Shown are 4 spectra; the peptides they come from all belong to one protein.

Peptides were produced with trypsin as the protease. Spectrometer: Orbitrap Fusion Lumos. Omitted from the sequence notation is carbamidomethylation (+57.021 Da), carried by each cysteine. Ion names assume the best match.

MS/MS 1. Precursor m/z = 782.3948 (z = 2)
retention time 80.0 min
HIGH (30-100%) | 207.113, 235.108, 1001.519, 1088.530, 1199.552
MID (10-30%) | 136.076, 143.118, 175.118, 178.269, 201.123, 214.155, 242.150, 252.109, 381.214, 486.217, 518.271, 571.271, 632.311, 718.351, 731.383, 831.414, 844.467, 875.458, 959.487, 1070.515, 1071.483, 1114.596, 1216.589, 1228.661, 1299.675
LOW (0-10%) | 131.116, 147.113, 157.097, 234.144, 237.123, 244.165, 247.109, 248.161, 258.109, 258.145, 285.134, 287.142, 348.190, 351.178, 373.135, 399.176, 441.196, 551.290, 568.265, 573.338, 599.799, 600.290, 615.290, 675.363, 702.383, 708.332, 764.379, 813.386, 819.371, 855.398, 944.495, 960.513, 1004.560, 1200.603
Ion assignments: a2 (207.113), b2 (235.108), y9 (1088.530), y10-NH3 (1199.552), y5 (632.311), y4 (518.271), internal LQ (242.150), y6 (731.383), y8 (959.487), y10 (1216.589), internal NH (252.109), y7 (844.467), y9-H2O (1070.515), y3 (381.214), internal LQED (486.217), internal LQ-CO (214.155), b3 (348.190), internal NHF (399.176), y5-NH3 (615.290), internal QED (373.135), internal HF (285.134), internal VNH (351.178), internal QE (258.109), y1 (147.113), y10-NH3²⁺ (600.290), y2 (234.144), y10-H2O²⁺ (599.799)
Suggested sequence: SFLQEDIVNHFSK
Match confidence: 0.99

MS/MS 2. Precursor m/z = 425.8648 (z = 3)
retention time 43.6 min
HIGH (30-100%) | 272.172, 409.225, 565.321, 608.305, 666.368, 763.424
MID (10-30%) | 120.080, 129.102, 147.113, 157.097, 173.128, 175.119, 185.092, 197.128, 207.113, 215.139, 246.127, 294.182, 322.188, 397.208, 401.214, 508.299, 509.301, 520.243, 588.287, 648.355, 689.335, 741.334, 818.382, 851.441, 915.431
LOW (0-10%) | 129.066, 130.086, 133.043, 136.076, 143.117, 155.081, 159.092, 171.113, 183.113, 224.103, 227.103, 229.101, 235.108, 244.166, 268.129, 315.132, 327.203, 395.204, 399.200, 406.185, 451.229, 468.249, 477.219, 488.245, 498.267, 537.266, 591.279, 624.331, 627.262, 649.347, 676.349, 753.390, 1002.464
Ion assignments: y1 (175.119), y4 (588.287), y5 (689.335), y7 (915.431), a2 (246.127), y6 (818.382), F immonium (120.080), y2 (322.188), y3 (451.229), a1 (133.043), y8 (1002.464)
Suggested sequence: CLSPETHEFR
Match confidence: 0.99

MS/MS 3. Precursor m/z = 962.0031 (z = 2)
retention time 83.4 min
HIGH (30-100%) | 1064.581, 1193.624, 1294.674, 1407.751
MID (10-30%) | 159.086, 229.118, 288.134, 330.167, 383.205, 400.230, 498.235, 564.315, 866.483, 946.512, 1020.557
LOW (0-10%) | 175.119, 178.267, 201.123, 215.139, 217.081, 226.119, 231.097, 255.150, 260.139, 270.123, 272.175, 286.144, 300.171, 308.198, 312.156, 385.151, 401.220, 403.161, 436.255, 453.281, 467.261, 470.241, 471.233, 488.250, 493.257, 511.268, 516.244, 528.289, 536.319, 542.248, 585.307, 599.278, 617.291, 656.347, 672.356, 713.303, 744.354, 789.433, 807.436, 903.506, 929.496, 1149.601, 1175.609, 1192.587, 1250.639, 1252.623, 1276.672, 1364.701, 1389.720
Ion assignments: y11 (1294.674), y9 (1064.581), y12 (1407.751), y10 (1193.624), y8-NH3 (946.512), y7 (866.483), internal PPIQQ (564.315), internal TW (288.134), y3 (400.230), b3 (330.167), y3-NH3 (383.205), b4-H2O (498.235), b2 (229.118), b3-H2O (312.156), a4 (488.250), internal DTW-H2O (385.151), y5 (656.347), y11-H2O (1276.672), internal PPIQ (436.255), internal TW-CO (260.139), b4 (516.244), internal WI-CO (272.175), y1 (175.119), internal DTW (403.161), y10-H2O (1175.609), y4 (528.289), internal TWI (401.220), internal DT (217.081), internal PIQQ (467.261), a2 (201.123), y4-NH3 (511.268), internal QP (226.119), internal IT (215.139), internal WI (300.171), internal TW-H2O (270.123), internal PPI (308.198), internal TE (231.097)
Suggested sequence: LDTWITETPPIQQPQR
Match confidence: 0.99

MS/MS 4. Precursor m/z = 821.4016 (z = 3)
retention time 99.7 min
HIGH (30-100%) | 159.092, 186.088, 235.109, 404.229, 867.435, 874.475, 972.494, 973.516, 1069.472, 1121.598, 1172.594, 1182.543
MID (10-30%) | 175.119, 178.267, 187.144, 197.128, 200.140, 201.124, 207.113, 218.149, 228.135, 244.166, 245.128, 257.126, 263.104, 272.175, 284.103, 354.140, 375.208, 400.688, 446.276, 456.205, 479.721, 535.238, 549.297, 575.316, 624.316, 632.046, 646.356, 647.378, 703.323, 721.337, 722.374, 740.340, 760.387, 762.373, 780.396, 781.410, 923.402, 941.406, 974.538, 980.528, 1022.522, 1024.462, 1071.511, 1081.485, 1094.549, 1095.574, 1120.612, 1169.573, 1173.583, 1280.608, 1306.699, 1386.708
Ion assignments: y8 (867.435), W immonium (159.092), b10 (1069.472), b11 (1182.543), y3 (404.229), y5 (624.316), y7 (780.396), y9 (980.528), y10 (1094.549), internal EHS (354.140), y2-H2O (200.140), y2-NH3 (201.124), b9 (941.406), b9-H2O (923.402), b7 (740.340), y2 (218.149), a3 (228.135), b10²⁺ (535.238)
Suggested sequence: TGPFAEHSNQLWNISGVGYWAK
Match confidence: 0.99

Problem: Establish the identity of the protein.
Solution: Serine/threonine-protein phosphatase 2A activator (g.17393, A0A1B6EL82, Cuerna arida).

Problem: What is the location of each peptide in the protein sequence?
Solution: CLSPETHEFR (12-21), LDTWITETPPIQQPQR (81-96), SFLQEDIVNHFSK (234-246), TGPFAEHSNQLWNISGVGYWAK (262-283).

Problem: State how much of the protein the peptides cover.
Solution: The sequence coverage is 61 of 358 residues, equal to 17%.